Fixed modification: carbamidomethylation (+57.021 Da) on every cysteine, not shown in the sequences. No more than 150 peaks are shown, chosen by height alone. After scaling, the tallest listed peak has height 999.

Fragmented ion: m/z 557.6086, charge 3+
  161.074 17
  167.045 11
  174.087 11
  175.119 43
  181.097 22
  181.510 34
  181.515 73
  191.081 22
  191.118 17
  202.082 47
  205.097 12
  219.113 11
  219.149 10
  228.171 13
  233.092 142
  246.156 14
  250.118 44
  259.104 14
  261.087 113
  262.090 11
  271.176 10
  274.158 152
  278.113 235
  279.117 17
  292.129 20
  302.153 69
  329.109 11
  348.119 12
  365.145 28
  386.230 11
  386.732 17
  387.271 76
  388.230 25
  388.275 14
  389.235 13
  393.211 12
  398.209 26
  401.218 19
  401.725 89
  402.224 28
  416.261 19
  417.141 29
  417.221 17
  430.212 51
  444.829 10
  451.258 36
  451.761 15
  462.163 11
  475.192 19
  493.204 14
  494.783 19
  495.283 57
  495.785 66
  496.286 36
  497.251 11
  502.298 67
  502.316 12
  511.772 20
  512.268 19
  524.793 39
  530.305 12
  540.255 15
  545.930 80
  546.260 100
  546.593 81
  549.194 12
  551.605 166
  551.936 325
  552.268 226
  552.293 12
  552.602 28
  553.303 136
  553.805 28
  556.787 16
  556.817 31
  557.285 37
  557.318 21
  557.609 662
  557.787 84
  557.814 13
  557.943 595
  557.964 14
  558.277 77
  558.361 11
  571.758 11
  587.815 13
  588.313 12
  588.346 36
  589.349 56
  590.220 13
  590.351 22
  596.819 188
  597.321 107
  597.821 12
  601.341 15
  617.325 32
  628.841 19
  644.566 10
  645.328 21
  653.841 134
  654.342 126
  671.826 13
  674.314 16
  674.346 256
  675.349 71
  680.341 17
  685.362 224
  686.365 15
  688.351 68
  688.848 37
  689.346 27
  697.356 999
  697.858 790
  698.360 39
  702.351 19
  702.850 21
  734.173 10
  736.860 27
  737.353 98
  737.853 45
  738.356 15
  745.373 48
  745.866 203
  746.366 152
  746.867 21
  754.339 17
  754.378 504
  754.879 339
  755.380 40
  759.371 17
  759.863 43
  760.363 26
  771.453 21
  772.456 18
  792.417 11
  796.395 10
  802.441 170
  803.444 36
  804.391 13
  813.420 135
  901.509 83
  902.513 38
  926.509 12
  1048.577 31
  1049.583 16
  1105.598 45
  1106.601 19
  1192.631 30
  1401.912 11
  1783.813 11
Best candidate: YNSNSGFVKGDDVLR
Certainty: 0.99
Mods: none | Cleavages seen: 13 of 14 | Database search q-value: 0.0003 | Measured neutral mass: 1669.804 Da | Residues whose order the peaks leave open: V13-L14
Ions assigned: 174.087 [NS-CO internal] | 175.119 [y1] | 202.082 [NS internal] | 205.097 [GF internal] | 228.171 [VK internal] | 250.118 [a2] | 259.104 [NSG internal] | 261.087 [b2-NH3] | 262.090 [b2-NH3 iso1] | 271.176 [y2-NH3] | 278.113 [b2] | 279.117 [b2 iso1] | 292.129 [SGF internal] | 348.119 [b3-NH3] | 365.145 [b3] | 387.271 [y3] | 388.275 [y3 iso1] | 393.211 [y7-NH3^2] | 401.725 [y7^2] | 402.224 [y7^2 iso1] | 451.258 [y8^2] | 451.761 [y8^2 iso1] | 462.163 [b4-NH3] | 502.298 [y4] | 524.793 [y9^2] | 549.194 [b5-NH3] | 551.605 [precursor-H2O^3] | 551.936 [precursor-NH3^3] | 552.268 [precursor-NH3^3 iso1] | 552.602 [precursor-NH3^3 iso2] | 553.303 [y10^2] | 553.805 [y10^2 iso1] | 557.609 [precursor^3] | 557.943 [precursor^3 iso1] | 558.277 [precursor^3 iso2] | 587.815 [y11-H2O^2] | 588.313 [y11-H2O^2 iso1] | 596.819 [y11^2] | 597.321 [y11^2 iso1] | 597.821 [y11^2 iso2] | 617.325 [y5] | 645.328 [y12-NH3^2] | 653.841 [y12^2] | 654.342 [y12^2 iso1] | 674.346 [y6] | 675.349 [y6 iso1] | 688.351 [y13-H2O^2] | 688.848 [y13-H2O^2 iso1] | 689.346 [y13-H2O^2 iso2] | 697.356 [y13^2] | 697.858 [y13^2 iso1] | 698.360 [y13^2 iso2] | 745.373 [y14-H2O^2] | 745.866 [y14-NH3^2] | 746.366 [y14-NH3^2 iso1] | 746.867 [y14-NH3^2 iso2] | 754.378 [y14^2] | 754.879 [y14^2 iso1] | 755.380 [y14^2 iso2] | 802.441 [y7] | 803.444 [y7 iso1] | 901.509 [y8] | 902.513 [y8 iso1] | 1048.577 [y9] | 1049.583 [y9 iso1] | 1105.598 [y10] | 1106.601 [y10 iso1] | 1192.631 [y11]

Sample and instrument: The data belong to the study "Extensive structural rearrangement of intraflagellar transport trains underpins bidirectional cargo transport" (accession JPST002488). Material from Chlamydomonas reinhardtii was analysed. Recorded for this sample: strain: CC-4422 (dhc1b-3, mt+); genotype: dhc1b-3 temperature-sensitive dynein-2 heavy chain mutant; material: cilia; treatment: 34 °C for 10 hours, in situ DSSO cross-linking; medium: Tris-acetate-phosphate (TAP); extract: DSSO cross-linked peptides, size exclusion chromatography fraction; fraction: SEC B12. Proteolysis was carried out with trypsin. Mass spectrometer: Orbitrap Eclipse.